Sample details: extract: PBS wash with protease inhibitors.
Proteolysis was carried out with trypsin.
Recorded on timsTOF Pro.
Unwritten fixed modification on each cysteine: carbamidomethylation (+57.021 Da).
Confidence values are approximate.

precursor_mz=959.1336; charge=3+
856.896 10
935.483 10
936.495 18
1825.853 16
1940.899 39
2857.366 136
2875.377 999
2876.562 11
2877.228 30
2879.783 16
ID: [+27.9949]-HKTDLNFENLKGGDDLDPNYVLSSR 0.25
Assigned peaks:
b15^2+ 856.896
y8 935.483
b16 1825.853
b17 1940.899
precursor 2875.377